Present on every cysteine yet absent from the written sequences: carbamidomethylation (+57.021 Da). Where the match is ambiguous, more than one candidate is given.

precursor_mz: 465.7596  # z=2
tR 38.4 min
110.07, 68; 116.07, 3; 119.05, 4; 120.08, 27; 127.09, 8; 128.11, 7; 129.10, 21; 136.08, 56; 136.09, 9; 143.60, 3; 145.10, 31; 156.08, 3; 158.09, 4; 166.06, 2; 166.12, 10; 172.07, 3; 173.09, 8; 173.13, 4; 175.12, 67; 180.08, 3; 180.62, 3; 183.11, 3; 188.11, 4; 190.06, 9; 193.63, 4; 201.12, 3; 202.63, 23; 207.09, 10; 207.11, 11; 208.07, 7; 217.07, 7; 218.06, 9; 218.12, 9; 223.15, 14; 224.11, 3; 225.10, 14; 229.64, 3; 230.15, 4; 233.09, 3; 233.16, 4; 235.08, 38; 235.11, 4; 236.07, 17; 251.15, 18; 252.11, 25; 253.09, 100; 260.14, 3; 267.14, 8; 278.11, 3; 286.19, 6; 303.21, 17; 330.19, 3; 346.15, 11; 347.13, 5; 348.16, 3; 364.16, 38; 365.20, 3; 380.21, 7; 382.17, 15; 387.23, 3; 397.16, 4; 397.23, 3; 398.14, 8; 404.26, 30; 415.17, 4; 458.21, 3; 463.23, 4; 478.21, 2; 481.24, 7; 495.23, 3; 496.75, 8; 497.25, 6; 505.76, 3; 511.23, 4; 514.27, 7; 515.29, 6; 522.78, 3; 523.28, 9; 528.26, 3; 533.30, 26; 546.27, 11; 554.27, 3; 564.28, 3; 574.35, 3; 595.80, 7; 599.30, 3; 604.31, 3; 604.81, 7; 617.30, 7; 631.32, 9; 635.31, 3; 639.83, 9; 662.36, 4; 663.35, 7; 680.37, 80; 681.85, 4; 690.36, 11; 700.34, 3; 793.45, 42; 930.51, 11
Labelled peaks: 175.12 [y1]; 303.21 [y2]; 404.26 [y3]; 533.30 [y4]; 680.37 [y5]; 793.45 [y6]; 397.23 [y6 2+]; 251.15 [b2]; 158.09 [y1-NH3]; 286.19 [y2-NH3]; 387.23 [y3-NH3]; 515.29 [y4-H2O]; 662.36 [y5-H2O]; 380.21 [b3-H2O]; 223.15 [a2]; 930.51 [precursor]; 110.07 [imm(H)]; 120.08 [imm(F)]
Peptide candidates:
  HLFETKR - 0.99
Mods: none
Formula: C42H67N13O11
Calculated mass: 929.5083 Da
Matched intensity: 37%
Bond coverage: 6 of 6
Source protein: Peptidyl-prolyl cis-trans isomerase FKBP3 (FKBP3, Q00688)
Location: 65-71
Organism: Homo sapiens
Observed mass: 929.505 Da
Order not fixed by the main ion series: none

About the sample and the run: The specimen is from Homo sapiens. Tandem mass spectra were obtained by HCD.